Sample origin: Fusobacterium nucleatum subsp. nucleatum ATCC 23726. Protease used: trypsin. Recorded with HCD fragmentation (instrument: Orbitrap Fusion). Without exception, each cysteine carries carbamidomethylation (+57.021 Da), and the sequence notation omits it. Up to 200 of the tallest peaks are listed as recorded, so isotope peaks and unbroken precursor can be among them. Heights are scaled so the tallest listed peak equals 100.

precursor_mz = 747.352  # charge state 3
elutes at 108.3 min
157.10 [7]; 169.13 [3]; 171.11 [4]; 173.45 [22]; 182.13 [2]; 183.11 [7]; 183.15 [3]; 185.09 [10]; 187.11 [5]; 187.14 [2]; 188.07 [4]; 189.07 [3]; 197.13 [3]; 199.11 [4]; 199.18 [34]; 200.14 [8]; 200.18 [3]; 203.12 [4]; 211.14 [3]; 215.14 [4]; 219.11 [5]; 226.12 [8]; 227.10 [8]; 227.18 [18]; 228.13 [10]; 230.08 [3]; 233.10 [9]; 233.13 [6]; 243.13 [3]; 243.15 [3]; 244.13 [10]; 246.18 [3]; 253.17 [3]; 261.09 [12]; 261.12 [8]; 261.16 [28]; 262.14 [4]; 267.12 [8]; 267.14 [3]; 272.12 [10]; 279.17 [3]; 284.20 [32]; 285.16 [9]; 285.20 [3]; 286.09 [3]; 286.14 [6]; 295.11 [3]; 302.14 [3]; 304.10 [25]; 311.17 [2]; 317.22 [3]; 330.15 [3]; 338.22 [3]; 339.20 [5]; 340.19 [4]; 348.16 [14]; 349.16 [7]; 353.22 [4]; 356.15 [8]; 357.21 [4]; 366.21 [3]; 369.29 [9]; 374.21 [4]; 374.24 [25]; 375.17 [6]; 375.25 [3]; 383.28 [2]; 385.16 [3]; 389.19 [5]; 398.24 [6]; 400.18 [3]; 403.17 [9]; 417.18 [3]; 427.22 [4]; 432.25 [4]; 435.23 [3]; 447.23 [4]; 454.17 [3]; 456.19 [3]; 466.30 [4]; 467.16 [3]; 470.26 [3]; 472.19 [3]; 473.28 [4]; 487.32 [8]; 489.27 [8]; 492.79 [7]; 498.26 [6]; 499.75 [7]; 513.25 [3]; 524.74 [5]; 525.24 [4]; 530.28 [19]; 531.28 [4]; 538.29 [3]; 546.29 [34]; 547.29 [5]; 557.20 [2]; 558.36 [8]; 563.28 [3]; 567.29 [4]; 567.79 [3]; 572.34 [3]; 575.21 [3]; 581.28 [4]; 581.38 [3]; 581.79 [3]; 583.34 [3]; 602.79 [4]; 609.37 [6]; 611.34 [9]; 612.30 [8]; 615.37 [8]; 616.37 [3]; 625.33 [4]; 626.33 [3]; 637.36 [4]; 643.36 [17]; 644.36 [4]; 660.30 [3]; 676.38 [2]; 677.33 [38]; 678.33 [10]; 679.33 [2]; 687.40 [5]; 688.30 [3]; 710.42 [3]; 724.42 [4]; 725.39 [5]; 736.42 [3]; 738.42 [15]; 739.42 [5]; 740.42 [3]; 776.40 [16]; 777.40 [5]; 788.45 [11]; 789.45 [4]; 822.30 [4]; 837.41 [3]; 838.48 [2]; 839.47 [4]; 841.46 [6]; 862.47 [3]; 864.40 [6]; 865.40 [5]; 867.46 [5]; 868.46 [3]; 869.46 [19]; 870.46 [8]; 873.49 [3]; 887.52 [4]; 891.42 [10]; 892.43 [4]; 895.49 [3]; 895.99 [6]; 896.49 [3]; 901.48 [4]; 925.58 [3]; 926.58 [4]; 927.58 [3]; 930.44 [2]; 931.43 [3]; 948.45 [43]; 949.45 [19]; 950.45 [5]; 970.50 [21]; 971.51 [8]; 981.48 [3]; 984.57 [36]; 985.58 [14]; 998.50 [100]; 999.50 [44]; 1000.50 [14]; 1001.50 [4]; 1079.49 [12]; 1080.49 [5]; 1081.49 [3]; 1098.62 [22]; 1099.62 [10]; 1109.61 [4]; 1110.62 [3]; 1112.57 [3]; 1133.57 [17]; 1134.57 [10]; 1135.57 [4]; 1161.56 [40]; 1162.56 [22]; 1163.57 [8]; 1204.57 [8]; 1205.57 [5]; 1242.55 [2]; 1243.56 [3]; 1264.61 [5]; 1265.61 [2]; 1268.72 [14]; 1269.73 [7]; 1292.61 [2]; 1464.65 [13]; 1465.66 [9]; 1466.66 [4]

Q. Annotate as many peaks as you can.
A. 261.16 y2, 374.24 y3, 489.27 y4, 546.29 y5, 677.33 y6, 776.40 y7, 891.42 y8, 948.45 y9, 1079.49 y10, 1242.55 y11, 261.09 b2, 530.28 b4, 643.36 b5, 869.46 b7, 435.23 b7(2+), 998.50 b8, 499.75 b8(2+), 1161.56 b9, 581.28 b9(2+), 1292.61 b10, 1464.65 b12, 243.15 y2-H2O, 244.13 y2-NH3, 357.21 y3-NH3, 660.30 y6-NH3, 930.44 y9-H2O, 931.43 y9-NH3, 513.25 b4-NH3, 981.48 b8-NH3, 233.10 a2, 615.37 a5, 841.46 a7, 970.50 a8, 1133.57 a9, 1264.61 a10, 183.15 int(IP-CO), 189.07 int(MG), 199.11 int(PE-CO), 200.14 int(LN-CO), 211.14 int(IP), 215.14 int(EI-CO), 227.10 int(PE), 228.13 int(LN), 243.13 int(EI), 267.12 int(YM-CO), 272.12 int(GDV), 286.14 int(GDL), 295.11 int(YM), 304.10 int(MGD), 340.19 int(IPE), 356.15 int(PEE), 383.28 int(IRI), 400.18 int(GDLN), 403.17 int(MGDV), 417.18 int(MGDL), 467.16 int(YMGD), 375.25 y3 isotope, 531.28 b4 isotope, 547.29 y5 isotope, 581.79 b9(2+) isotope, 616.37 a5 isotope, 644.36 b5 isotope, 678.33 y6 isotope, 679.33 y6 2nd isotope, 777.40 y7 isotope, 870.46 b7 isotope, 892.43 y8 isotope, 949.45 y9 isotope, 950.45 y9 2nd isotope, 971.51 a8 isotope, 999.50 b8 isotope, 1000.50 b8 2nd isotope, 1001.50 b8 3rd isotope, 1080.49 y10 isotope, 1081.49 y10 2nd isotope, 1134.57 a9 isotope, 1135.57 a9 2nd isotope, 1162.56 b9 isotope, 1163.57 b9 2nd isotope, 1243.56 y11 isotope, 1265.61 a10 isotope, 1465.66 b12 isotope, 1466.66 b12 2nd isotope

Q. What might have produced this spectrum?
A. MEIRIPEEYMGDVMGDLNK [99%]
Likely interfering peptide: IIGINPVTEALLNK/2 at m/z 747.95, with 227.18 b2, 284.20 b3, 487.32 y4, 558.36 y5, 687.40 y6, 788.45 y7, 887.52 y8, 984.57 y9, 1098.62 y10, 1268.72 y12